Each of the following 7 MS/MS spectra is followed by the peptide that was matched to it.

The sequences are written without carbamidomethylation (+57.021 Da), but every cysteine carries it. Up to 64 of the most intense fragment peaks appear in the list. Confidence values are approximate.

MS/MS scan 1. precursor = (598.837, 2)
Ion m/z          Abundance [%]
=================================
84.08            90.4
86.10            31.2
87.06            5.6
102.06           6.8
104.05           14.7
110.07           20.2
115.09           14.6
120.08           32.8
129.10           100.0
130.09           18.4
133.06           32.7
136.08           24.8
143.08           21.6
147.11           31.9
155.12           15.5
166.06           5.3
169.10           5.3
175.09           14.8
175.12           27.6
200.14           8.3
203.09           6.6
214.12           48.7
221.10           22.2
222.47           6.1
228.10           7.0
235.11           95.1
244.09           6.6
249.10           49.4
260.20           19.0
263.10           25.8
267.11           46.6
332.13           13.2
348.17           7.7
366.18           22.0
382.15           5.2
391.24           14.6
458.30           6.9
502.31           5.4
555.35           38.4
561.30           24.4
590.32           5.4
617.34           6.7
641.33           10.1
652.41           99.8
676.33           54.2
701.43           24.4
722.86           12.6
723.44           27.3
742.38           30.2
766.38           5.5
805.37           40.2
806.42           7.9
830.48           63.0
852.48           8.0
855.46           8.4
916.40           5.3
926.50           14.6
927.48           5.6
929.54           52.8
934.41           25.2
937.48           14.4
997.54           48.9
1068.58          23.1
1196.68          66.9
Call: KAAAITSYMIK
Confidence: 99%
Mods: none | Chemical formula: C54H93N13O15S | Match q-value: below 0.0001
Annotation: 84.08 immonium K-NH3; 86.10 immonium L/I; 104.05 immonium M; 129.10 y1-H2O; 130.09 y1-NH3; 136.08 immonium Y; 147.11 y1; 200.14 b2; 260.20 y2; 391.24 y3; 590.32 prec-NH3++; 641.33 y5; 742.38 y6; 855.46 y7; 926.50 y8; 937.48 b9; 997.54 y9; 1068.58 y10; 1196.68 prec

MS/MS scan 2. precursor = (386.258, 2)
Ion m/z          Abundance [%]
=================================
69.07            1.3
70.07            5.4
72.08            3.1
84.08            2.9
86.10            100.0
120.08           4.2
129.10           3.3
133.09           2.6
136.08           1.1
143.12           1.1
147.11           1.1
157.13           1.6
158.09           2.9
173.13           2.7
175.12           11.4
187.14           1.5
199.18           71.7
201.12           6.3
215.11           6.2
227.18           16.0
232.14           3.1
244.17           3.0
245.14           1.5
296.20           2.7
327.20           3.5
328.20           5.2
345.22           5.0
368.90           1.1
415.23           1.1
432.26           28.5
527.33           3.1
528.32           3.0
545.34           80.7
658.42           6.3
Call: LILSLGR
Confidence: 99%
Mods: none | Chemical formula: C35H66N10O9 | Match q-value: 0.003
Annotation: 86.10 immonium L/I; 158.09 y1-NH3; 173.13 internal LS-CO; 175.12 y1; 199.18 a2; 201.12 internal LS; 215.11 y2-NH3; 227.18 b2; 232.14 y2; 328.20 y3-NH3; 345.22 y3; 415.23 y4-NH3; 432.26 y4; 527.33 y5-H2O; 528.32 y5-NH3; 545.34 y5; 658.42 y6

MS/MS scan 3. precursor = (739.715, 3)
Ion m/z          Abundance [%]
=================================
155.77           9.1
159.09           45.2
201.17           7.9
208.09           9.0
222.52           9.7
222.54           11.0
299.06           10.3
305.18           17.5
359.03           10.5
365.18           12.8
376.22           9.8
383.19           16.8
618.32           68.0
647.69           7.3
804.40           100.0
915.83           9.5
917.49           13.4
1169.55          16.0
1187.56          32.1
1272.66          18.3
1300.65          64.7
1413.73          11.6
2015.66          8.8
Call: [-17.0265]-QIGTFLDRDGTLIWGQGATGK
Confidence: 90%
Mods: cyclisation to pyroglutamate on the N-terminus | Chemical formula: C99H153N27O31 | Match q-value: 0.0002
Annotation: 159.09 immonium W; 305.18 y3; 365.18 b4-H2O; 376.22 y4; 383.19 b4; 618.32 y7; 804.40 y8; 917.49 y9; 1169.55 b11-H2O; 1187.56 b11; 1272.66 a12; 1300.65 b12; 1413.73 b13

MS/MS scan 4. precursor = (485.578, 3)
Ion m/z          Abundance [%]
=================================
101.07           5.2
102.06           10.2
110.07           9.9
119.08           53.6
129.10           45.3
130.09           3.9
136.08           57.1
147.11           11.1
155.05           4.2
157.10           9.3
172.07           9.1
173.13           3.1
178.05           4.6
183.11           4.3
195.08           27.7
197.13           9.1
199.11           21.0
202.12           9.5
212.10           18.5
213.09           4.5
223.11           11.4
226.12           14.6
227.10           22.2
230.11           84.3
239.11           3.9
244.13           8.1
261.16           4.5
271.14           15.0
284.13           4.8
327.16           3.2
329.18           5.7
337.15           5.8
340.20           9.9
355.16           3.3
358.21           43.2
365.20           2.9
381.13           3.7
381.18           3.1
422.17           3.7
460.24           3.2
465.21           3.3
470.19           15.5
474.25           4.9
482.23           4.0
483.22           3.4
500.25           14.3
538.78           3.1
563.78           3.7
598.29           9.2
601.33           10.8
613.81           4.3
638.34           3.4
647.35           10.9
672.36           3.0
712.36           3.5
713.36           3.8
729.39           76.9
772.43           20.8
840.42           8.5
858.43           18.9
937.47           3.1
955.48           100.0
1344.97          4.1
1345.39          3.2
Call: TQVGNPEGADKPNK
Confidence: 99%
Mods: none | Chemical formula: C60H99N19O23 | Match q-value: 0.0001 | Species: Verticillium dahliae
Annotation: 101.07 immonium Q; 102.06 immonium E; 129.10 y1-H2O; 130.09 y1-NH3; 147.11 y1; 157.10 internal VG; 172.07 internal GN; 199.11 internal PE-CO; 202.12 a2; 212.10 b2-H2O; 213.09 b2-NH3; 227.10 internal PE; 230.11 b2; 244.13 y2-NH3; 261.16 y2; 271.14 internal VGN; 284.13 internal PEG; 329.18 b3; 340.20 y3-H2O; 355.16 internal PEGA; 358.21 y3; 365.20 y7++; 470.19 internal PEGAD; 482.23 b5-H2O; 483.22 b5-NH3; 500.25 b5; 563.78 y11++; 598.29 internal PEGADK; 601.33 y5; 672.36 y6; 712.36 y7-NH3; 729.39 y7; 840.42 y8-H2O; 858.43 y8; 937.47 y9-H2O; 955.48 y9

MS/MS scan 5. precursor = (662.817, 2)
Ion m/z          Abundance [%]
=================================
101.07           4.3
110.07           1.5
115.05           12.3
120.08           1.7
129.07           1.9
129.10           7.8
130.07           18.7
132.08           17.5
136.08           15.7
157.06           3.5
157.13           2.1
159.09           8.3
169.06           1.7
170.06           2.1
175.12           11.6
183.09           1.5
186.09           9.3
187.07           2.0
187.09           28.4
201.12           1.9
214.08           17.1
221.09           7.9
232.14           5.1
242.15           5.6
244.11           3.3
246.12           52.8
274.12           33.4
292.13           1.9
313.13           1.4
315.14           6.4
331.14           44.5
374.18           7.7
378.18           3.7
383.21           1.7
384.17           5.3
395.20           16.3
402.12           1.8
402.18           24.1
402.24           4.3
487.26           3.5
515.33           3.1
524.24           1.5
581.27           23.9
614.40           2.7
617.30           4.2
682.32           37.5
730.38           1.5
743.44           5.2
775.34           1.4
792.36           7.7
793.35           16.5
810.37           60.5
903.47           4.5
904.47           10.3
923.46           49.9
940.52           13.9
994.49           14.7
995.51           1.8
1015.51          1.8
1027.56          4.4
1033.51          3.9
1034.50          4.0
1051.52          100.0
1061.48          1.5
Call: SWGAIQTGEYGR
Confidence: 99%
Mods: none | Chemical formula: C58H85N17O19 | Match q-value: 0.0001 | Species: Verticillium dahliae
Annotation: 101.07 immonium Q; 129.07 internal GA; 136.08 immonium Y; 159.09 immonium W; 169.06 internal GE-H2O; 175.12 y1; 187.07 internal GE; 221.09 internal YG; 232.14 y2; 242.15 internal IQ; 244.11 internal WG; 246.12 a2; 274.12 b2; 313.13 b3-H2O; 315.14 internal WGA; 331.14 b3; 374.18 a4; 378.18 y3-NH3; 384.17 b4-H2O; 395.20 y3; 402.18 b4; 524.24 y4; 581.27 y5; 682.32 y6; 792.36 y7-H2O; 793.35 y7-NH3; 810.37 y7; 923.46 y8; 994.49 y9; 1033.51 y10-H2O; 1034.50 y10-NH3; 1051.52 y10

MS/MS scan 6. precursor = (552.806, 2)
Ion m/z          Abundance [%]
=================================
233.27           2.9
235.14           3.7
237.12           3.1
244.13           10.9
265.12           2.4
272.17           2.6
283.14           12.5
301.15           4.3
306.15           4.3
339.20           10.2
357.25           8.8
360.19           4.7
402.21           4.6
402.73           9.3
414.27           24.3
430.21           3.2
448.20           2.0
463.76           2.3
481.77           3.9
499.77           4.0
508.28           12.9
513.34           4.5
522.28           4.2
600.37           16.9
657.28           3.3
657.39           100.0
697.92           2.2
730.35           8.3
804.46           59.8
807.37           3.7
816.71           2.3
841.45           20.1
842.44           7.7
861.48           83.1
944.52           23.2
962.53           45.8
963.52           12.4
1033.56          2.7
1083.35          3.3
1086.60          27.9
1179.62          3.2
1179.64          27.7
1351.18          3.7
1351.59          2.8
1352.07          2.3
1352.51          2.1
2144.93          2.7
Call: AATGFGSVGPIK
Confidence: 99%
Mods: none | Chemical formula: C50H81N13O15 | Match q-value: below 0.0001 | Species: Verticillium dahliae
Annotation: 244.13 b3; 283.14 b4-H2O; 301.15 b4; 306.15 internal TGF; 357.25 y3; 402.73 y8++; 414.27 y4; 430.21 b5-H2O; 481.77 y10++; 508.28 y11-H2O++; 513.34 y5; 600.37 y6; 657.39 y7; 730.35 b9-H2O; 804.46 y8; 861.48 y9; 944.52 y10-H2O; 962.53 y10; 1033.56 y11

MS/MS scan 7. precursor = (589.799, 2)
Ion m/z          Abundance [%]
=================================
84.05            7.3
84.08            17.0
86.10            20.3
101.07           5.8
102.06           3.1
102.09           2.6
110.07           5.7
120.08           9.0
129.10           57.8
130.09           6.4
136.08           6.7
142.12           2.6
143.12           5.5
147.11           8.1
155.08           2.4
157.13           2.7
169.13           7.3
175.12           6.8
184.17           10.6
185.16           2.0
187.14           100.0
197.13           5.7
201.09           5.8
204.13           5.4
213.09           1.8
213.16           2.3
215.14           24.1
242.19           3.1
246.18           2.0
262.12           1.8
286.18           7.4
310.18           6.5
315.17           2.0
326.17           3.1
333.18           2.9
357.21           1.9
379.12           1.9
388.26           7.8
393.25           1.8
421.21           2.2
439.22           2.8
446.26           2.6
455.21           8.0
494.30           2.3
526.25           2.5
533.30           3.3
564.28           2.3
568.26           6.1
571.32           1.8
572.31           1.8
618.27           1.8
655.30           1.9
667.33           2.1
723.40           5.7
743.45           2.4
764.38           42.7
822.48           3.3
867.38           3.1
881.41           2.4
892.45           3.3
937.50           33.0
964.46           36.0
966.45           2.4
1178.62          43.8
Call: TIAEPVEEYK
Confidence: 99%
Mods: none | Chemical formula: C53H83N11O19 | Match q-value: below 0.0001
Annotation: 84.05 immonium E-H2O; 84.08 immonium K-NH3; 86.10 immonium L/I; 102.06 immonium E; 129.10 y1-H2O; 130.09 y1-NH3; 136.08 immonium Y; 147.11 y1; 187.14 a2; 197.13 b2-H2O; 201.09 internal AE; 215.14 b2; 286.18 b3; 310.18 y2; 326.17 internal EPV; 421.21 y3-H2O; 439.22 y3; 455.21 internal EPVE; 568.26 y4; 667.33 y5; 764.38 y6; 964.46 y8

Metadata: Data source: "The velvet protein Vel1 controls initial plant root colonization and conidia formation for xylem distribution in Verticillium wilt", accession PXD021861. Organism(s): Verticillium dahliae JR2. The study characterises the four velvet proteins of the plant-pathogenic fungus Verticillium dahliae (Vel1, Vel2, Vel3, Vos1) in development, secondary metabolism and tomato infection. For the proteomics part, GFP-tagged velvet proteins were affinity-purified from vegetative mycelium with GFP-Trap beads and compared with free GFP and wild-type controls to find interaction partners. Proteins were cut into peptides with trypsin. The experiment used Q Exactive HF as its mass spectrometer. Processing: isotope clusters collapsed and converted to charge 1; other peaks left as measured.